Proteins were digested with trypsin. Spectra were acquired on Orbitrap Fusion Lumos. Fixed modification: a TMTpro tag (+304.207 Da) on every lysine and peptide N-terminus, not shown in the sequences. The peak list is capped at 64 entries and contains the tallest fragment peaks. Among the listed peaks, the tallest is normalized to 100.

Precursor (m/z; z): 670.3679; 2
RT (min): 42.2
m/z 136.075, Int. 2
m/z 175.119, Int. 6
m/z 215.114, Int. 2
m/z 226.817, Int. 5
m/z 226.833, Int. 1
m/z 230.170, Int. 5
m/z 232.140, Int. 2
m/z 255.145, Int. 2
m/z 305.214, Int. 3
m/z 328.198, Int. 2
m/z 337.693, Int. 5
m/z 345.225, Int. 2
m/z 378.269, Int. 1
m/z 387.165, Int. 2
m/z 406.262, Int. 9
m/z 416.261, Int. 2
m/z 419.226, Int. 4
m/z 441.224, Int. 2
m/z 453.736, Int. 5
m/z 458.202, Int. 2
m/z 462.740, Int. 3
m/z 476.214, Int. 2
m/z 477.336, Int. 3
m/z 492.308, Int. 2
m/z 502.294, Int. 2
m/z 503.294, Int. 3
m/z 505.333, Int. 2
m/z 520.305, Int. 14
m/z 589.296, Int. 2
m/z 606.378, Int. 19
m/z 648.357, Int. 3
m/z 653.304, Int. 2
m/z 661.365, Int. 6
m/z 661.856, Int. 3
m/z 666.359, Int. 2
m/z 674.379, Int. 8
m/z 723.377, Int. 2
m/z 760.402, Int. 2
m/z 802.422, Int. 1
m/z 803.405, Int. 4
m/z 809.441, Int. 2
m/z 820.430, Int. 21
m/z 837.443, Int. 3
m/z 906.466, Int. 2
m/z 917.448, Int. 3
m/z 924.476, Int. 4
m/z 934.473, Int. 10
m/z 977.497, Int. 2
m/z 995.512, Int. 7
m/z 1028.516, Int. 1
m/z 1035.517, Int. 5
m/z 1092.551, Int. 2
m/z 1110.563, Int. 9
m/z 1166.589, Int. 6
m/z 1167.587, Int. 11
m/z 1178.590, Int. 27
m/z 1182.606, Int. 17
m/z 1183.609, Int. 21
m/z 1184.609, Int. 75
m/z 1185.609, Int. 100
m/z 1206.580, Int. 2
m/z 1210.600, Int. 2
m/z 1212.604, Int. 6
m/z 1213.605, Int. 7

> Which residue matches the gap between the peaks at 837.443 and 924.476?
gap=87.033; residue=serine (S); residue mass=87.032

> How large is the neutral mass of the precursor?
Result 1338.721 Da; calc: (m/z − 1.00728) × 2.

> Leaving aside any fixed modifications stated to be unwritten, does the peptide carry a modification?
Negative.

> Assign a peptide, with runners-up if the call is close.
TNPGYSAIGR (0.99)

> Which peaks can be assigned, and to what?
175.119 [y1 +R], 232.140 [y2 +G], 345.225 [y3 +I], 416.261 [y4 +A], 503.294 [y5 +S], 666.359 [y6 +Y], 723.377 [y7 +G], 820.430 [y8 +P], 934.473 [y9 +N], 406.262 [b1 +T], 520.305 [b2 +N], 674.379 [b4 +PG], 837.443 [b5 +Y], 924.476 [b6 +S], 995.512 [b7 +A], 215.114 [y2-17], 328.198 [y3-17], 802.422 [y8-18], 803.405 [y8-17], 917.448 [y9-17], 502.294 [b2-18], 906.466 [b6-18], 977.497 [b7-18], 378.269 [a1], 492.308 [a2], 661.365 [p-18^2], 661.856 [p-17^2], 476.214 [int PGYSA], 589.296 [int PGYSAI], 136.075 [immonium Y], 305.214 [intact tag]

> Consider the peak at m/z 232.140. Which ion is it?
m/z 232.140 is y2: the last 2 residues (GR), charge 1+.